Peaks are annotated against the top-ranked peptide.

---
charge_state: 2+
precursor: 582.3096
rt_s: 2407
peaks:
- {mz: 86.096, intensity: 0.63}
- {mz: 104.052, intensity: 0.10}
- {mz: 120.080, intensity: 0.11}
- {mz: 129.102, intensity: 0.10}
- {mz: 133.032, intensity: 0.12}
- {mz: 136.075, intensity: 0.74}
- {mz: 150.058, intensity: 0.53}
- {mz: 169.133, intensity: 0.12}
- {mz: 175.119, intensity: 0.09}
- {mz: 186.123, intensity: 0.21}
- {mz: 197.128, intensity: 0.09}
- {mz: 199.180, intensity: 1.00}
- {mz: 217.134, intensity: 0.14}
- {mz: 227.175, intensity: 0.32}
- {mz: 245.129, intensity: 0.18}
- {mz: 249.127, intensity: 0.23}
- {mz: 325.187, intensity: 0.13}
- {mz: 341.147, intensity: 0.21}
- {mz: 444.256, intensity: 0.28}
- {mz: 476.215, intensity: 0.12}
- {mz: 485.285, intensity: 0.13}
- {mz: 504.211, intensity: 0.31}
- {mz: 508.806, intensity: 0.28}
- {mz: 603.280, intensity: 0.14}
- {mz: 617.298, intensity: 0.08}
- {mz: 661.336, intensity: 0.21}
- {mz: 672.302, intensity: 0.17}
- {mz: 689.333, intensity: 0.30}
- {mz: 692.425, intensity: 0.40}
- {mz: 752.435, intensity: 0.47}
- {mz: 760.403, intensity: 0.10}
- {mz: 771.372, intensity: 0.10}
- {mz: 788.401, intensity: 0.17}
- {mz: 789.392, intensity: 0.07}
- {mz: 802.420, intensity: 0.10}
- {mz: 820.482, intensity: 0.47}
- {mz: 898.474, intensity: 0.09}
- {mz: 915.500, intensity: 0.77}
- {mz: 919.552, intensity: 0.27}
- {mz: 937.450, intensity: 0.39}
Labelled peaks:
  150.058 y1
  249.127 y2
  937.450 y8
  227.175 b2
  752.435 b7
  915.500 b8
  898.474 b8-NH3
  199.180 a2
  186.123 int GK
  341.147 int PEN
  504.211 int PENY
  603.280 int PENYV
  86.096 immonium L/I
  104.052 immonium M
  136.075 immonium Y
Shortlist:
1) IIGKPENYVM: 70%

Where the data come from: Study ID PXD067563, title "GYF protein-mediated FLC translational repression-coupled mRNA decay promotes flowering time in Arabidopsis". The sample was prepared from Arabidopsis thaliana. The enzyme used for digestion was trypsin. Which instrument and fragmentation? Orbitrap Eclipse and HCD.